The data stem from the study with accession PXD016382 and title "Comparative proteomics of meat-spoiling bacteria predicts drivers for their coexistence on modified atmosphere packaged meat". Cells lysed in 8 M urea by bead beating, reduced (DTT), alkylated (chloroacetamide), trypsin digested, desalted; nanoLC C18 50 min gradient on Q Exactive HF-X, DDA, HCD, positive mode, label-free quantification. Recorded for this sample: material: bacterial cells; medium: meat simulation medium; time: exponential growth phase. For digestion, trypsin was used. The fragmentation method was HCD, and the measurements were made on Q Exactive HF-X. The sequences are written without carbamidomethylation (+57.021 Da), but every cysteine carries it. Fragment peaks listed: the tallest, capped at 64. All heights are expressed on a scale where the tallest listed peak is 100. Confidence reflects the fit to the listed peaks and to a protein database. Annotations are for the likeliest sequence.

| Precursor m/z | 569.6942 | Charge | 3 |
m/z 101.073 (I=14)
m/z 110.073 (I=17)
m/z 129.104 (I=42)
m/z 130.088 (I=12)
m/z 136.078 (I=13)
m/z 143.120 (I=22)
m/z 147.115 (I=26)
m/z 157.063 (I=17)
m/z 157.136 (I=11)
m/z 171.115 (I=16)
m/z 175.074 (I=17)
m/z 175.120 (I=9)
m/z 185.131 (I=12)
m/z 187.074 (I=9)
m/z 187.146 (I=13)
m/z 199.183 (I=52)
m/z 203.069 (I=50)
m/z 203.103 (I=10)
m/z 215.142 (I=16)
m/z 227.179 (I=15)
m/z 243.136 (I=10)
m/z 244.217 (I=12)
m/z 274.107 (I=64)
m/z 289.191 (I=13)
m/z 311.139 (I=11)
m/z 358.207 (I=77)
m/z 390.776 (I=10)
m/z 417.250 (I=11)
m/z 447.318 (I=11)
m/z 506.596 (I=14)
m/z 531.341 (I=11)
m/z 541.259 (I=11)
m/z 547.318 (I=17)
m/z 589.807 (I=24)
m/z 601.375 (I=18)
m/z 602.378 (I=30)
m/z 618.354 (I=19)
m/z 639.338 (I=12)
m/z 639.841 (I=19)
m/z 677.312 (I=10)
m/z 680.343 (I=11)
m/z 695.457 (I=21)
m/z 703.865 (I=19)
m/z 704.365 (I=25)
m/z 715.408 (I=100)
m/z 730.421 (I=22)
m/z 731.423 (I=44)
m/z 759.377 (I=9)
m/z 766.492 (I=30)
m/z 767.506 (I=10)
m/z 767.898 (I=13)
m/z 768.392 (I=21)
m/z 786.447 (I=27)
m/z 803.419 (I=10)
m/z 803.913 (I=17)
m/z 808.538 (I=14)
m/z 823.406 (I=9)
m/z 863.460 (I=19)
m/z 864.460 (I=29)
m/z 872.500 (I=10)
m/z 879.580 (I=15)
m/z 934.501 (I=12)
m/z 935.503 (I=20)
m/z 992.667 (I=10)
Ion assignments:
mz,ion
147.12,y1
547.32,y5
618.35,y6
715.41,y7
358.21,y7^2
786.45,y8
227.18,b2
808.54,b7
992.67,b9
129.10,y1-H2O
130.09,y1-NH3
199.18,a2
Possible peptides:
* ILKKPEVLAPAGTLEK | probable, 90%
Modifications: none; Calculated mass: 1706.0342 Da; Error: +15.5 ppm; Intensity explained: 31%; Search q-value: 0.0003; Protein: U32 family peptidase (RAK27_03605, A0AAW9JZH7); Location: 4-19; Species: Carnobacterium maltaromaticum; Precursor neutral mass: 1706.061 Da